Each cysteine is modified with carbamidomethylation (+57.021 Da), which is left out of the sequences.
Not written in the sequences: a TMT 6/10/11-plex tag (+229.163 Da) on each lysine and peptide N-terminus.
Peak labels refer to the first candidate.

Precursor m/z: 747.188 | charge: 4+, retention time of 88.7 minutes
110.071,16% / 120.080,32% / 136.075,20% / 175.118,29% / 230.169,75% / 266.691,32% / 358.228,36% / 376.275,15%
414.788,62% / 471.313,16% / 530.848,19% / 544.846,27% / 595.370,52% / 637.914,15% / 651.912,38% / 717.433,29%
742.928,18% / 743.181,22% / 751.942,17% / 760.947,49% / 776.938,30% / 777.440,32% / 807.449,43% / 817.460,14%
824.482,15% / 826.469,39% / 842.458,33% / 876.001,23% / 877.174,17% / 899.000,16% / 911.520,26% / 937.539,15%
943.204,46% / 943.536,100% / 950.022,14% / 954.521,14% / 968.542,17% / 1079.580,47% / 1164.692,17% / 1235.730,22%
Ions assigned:
y(1) 175.118
y(2) 2+ 266.691
y(4) 824.482
y(7) 1164.692
y(8) 1235.730
y(11) 2+ 776.938
y(12) 2+ 842.458
y(13) 2+ 899.000
y(16) 2+ 1079.580
b(1) 358.228
b(2) 471.313
b(3) 2+ 414.788
b(5) 2+ 544.846
b(6) 2+ 595.370
b(7) 2+ 651.912
b(8) 2+ 717.433
b(9) 2+ 760.947
b(10) 2+ 826.469
b(11) 2+ 876.001
b(12) 2+ 911.520
b(13) 2+ 968.542
y(4)-NH3 807.449
b(9)-H2O 2+ 751.942
b(10)-H2O 2+ 817.460
prec-NH3 4+ 742.928
Imm-Y 136.075
whole tag 230.169
prec-NH3 4+ M+1 743.181
y(11) 2+ M+1 777.440
Best candidate: QIKPYTLMSMVANLLYEKR
Assignment confidence: almost certain, 99%
Molecular formula: C128[13C]12H232N29[15N]3O34S2; Calculated monoisotopic mass: 2984.7164 Da; Explained intensity: 75%; Backbone bonds with an ion: 15 of 18; Source protein: Proteasome subunit beta type-3 (Psmb3, Q9R1P1); Protein's organism: Mus musculus; Precursor neutral mass: 2984.723 Da; Order not fixed by the main ion series: P4-Y5, Y16-E17

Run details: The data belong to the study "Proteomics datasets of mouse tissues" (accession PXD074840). Sample organism: Mus musculus. Tissue lysis in RIPA, acetone precipitation, trypsin digestion, TMT11plex labelling, ZIC-HILIC glycopeptide enrichment; Vanquish Neo nanoLC, Orbitrap Exploris 240, DDA stepped HCD. Digestion protease: trypsin. MS instrument: Orbitrap Exploris 240 | fragmentation: HCD.